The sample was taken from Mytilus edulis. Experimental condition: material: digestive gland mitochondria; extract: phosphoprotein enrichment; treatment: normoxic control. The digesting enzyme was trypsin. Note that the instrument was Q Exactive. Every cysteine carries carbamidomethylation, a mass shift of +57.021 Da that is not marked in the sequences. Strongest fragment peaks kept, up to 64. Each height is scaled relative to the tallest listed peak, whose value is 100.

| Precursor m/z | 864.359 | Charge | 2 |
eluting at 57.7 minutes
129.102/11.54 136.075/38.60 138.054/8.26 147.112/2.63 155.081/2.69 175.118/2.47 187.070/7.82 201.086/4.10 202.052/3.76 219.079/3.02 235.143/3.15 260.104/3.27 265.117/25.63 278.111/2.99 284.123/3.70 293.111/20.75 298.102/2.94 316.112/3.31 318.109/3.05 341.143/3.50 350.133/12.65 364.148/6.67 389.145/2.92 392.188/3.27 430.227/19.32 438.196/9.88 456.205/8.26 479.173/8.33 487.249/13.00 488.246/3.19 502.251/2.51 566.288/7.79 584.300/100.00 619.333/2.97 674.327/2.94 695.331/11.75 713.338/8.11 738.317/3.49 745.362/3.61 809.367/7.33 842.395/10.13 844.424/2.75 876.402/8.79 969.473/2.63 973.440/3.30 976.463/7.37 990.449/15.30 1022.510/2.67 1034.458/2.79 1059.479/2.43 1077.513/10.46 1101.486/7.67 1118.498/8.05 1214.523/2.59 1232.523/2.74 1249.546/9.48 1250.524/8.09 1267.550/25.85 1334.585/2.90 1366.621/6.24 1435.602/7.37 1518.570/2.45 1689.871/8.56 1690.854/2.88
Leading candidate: YEGEMQNYEPGPGEK
Conf.: fairly high
Modifications: none; Calculated monoisotopic mass: 1726.7145 Da; Intensity explained: 69%; Bond coverage: 11 of 14; Protein: HMGB2 (MEDL_46497, A0A8S3TJG9); Protein's organism: Mytilus edulis; Neutral mass: 1726.703 Da
Ions assigned:
m/z 147.112: y1
m/z 430.227: y4
m/z 487.249: y5
m/z 584.300: y6
m/z 713.338: y7
m/z 876.402: y8
m/z 990.449: y9
m/z 1118.498: y10
m/z 1249.546: y11
m/z 1435.602: y13
m/z 293.111: b2
m/z 350.133: b3
m/z 479.173: b4
m/z 129.102: y1-H2O
m/z 566.288: y6-H2O
m/z 695.331: y7-H2O
m/z 1101.486: y10-NH3
m/z 1232.523: y11-NH3
m/z 265.117: a2
m/z 155.081: PG internal
m/z 187.070: EG internal
m/z 260.104: MQ internal
m/z 278.111: NY internal
m/z 284.123: EPG internal
m/z 298.102: EGE-H2O internal
m/z 316.112: EGE internal
m/z 318.109: GEM internal
m/z 341.143: GPGE internal
m/z 389.145: EMQ internal
m/z 438.196: PGPGE internal
m/z 136.075: imm. Y